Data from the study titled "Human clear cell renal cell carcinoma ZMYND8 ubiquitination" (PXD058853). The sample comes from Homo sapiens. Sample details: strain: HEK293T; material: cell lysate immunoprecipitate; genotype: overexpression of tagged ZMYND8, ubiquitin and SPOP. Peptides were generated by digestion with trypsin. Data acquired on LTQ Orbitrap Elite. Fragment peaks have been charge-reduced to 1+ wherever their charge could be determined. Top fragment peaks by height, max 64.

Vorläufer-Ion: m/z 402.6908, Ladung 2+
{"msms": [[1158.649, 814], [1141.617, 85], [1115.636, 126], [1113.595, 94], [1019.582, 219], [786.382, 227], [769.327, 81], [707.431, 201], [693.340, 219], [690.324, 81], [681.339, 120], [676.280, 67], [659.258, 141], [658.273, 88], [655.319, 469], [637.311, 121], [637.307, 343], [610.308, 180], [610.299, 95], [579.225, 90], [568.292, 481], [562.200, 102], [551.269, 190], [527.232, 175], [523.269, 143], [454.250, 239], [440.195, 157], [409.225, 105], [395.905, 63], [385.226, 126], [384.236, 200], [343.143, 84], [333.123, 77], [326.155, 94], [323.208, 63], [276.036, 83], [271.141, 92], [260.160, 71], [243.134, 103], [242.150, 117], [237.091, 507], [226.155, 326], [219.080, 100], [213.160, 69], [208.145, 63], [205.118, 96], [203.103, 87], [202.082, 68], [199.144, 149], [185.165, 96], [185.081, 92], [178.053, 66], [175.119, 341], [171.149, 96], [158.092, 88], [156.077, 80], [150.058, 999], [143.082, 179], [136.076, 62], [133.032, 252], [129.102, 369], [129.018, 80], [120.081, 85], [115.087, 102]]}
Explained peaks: 150.058 (y1); 208.145 (b2-H2O); 219.080 (y2-H2O); 226.155 (b2); 237.091 (y2); 323.208 (b3); 326.155 (PPM internal); 333.123 (y3-H2O); 343.143 (PMN internal); 440.195 (PPMN internal); 454.250 (b4); 527.232 (PPMNS internal); 551.269 (b5-NH3); 562.200 (y5-NH3); 568.292 (b5); 579.225 (y5); 637.311 (b6-H2O); 655.319 (b6); 658.273 (y6-H2O); 659.258 (y6-NH3); 676.280 (y6)
Best hit: KPPMNSM
Est. probability: 0.99
Could also be: none
Modified residues: none; Molecular formula: C33H57N9O10S2; Calculated monoisotopic mass: 803.3670 Da; Error: +0.1 ppm; From protein: RNA-binding protein EWS (EWSR1, Q01844); Species: Homo sapiens; Observed mass: 803.367 Da; Order not shown by the fragments: none